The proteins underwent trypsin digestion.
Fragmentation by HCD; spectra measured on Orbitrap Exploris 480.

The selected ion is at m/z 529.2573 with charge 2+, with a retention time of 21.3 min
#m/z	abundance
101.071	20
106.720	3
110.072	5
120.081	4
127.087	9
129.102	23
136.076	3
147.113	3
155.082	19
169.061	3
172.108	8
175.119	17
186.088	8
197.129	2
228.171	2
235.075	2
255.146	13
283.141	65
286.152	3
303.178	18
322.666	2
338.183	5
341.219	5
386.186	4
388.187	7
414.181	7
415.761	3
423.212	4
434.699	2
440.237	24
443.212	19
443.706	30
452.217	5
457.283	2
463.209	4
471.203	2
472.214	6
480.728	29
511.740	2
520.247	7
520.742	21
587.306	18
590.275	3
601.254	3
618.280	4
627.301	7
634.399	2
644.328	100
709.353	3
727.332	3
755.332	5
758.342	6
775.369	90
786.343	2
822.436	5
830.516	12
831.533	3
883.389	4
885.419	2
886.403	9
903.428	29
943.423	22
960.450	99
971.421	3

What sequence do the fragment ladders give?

Precursor at m/z 529.2573 and 2+, hence neutral mass 1056.500 Da.

Reading the y ions from the C-terminus, with water plus a proton (19.018) as the start:
y1 175.119: +156.101 = R
y2 303.178: +128.059 = Q
y3 440.237: +137.059 = H
y4 587.306: +147.069 = F
y5 644.328: +57.022 = G
y6 775.369: +131.041 = M
y7 903.428: +128.059 = Q
y8 960.450: +57.022 = G
Subtract the last y ion from the whole peptide (MH+): 97.06 = P

The b ladder begins at 1.007 (a proton) and is read from the N-terminus:
b2 155.082: +154.075 = a mass that would fit G + P
b3 283.141: +128.059 = Q
b4 414.181: +131.040 = M
b5 471.203: +57.022 = G
b7 755.332: +284.129 = a mass that would fit F + H
b8 883.389: +128.057 = Q
Final b -> MH+ less water: 156.11 = R

The peptide PGQMGFHQR is the match, with a theoretical mass of 1056.492 Da.

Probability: 99%
Matched peaks: {"imm Q": 101.071, "imm H": 110.072, "imm F": 120.081, "a2": 127.087, "b2": 155.082, "y1": 175.119, "internal-GQ": 186.088, "a3": 255.146, "b3": 283.141, "y2-NH3": 286.152, "y2": 303.178, "y5++": 322.666, "a4": 386.186, "y6++": 388.187, "b4": 414.181, "y3-NH3": 423.212, "y3": 440.237, "y7-NH3++": 443.706, "y7++": 452.217, "b5": 471.203, "y8-NH3++": 472.214, "y8++": 480.728, "precursor-H2O++": 520.247, "precursor-NH3++": 520.742, "y4": 587.306, "y5-NH3": 627.301, "y5": 644.328, "a7": 727.332, "b7": 755.332, "y6-NH3": 758.342, "y6": 775.369, "b8": 883.389, "y7-NH3": 886.403, "y7": 903.428, "y8-NH3": 943.423, "y8": 960.450}